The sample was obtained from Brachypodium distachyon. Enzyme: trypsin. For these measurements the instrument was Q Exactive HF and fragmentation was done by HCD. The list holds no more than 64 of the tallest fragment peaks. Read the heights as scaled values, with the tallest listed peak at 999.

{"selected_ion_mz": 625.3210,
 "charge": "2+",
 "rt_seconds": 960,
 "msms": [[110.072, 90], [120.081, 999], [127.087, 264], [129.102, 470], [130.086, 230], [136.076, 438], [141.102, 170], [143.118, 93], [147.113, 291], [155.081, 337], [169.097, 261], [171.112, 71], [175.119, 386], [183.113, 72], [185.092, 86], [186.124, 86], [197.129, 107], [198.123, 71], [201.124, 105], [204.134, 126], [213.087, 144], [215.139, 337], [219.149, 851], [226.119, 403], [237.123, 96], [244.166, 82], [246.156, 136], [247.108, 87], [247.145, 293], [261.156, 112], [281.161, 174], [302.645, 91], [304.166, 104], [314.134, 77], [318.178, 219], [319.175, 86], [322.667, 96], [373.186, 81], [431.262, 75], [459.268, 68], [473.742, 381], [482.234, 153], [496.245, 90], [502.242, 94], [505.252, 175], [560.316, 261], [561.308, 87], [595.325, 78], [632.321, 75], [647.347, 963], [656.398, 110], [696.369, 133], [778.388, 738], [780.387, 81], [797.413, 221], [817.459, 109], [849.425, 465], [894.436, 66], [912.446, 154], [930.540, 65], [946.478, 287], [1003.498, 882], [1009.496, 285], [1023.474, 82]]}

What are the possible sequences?
VFGPAMSTNVAR (99%)

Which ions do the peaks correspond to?
175.119 y1, 246.156 y2, 459.268 y4, 560.316 y5, 647.347 y6, 778.388 y7, 849.425 y8, 946.478 y9, 473.742 y9^2, 1003.498 y10, 247.145 b2, 304.166 b3, 219.149 a2, 127.087 internal GP-CO, 141.102 internal PA-CO, 143.118 internal VA-CO, 155.081 internal GP, 169.097 internal PA, 171.112 internal VA, 226.119 internal GPA, 373.186 internal FGPA, 120.081 F immonium
Probably mixed in: FRETVLALGGGK [z=2] - 147.113 y1, 204.134 y2, 261.156 y3, 318.178 y4, 431.262 y5, 817.459 b7, 930.540 b8